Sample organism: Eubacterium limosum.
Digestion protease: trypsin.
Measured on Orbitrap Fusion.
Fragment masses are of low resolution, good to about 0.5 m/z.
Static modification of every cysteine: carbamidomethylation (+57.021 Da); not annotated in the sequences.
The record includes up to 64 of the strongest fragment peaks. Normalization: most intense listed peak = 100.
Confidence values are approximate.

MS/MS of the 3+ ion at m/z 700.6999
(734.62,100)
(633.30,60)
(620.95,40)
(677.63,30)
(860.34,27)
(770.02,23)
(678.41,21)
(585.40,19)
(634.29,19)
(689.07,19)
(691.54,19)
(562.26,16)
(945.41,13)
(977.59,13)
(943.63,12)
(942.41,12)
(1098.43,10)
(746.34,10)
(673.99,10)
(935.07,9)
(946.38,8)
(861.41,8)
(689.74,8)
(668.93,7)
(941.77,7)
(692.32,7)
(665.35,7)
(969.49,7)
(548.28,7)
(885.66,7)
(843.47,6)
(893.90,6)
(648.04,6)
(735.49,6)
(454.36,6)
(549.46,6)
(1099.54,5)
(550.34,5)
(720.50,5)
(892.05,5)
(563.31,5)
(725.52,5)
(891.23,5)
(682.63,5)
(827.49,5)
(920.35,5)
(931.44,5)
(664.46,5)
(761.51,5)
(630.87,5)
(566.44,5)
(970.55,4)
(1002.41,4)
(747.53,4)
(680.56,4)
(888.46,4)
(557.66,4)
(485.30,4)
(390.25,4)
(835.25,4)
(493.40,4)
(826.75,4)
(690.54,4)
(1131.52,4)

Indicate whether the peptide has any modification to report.
No.

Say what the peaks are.
y5	562.26
y6	633.30
y7	746.34
y8	860.34
y9	931.44
y10	1002.41
y11	1131.52
y13^2	664.46
y17^2	893.90
y18^2	943.63
b9	969.49
b10	1098.43
b11^2	585.40
b12^2	620.95
b13^2	677.63
b14^2	734.62
b15^2	770.02
b18^2	942.41
b19^2	977.59
y5 M+1	563.31
y6 M+1	634.29
y7 M+1	747.53
y8 M+1	861.41
b9 M+1	970.55
b10 M+1	1099.54

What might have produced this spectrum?
#1 ITVTDKDPVEAANIANETAK [firm, 99%]

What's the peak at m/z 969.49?
m/z 969.49 is assigned as b9, that is, the first 9 residues (ITVTDKDPV), charge 1+.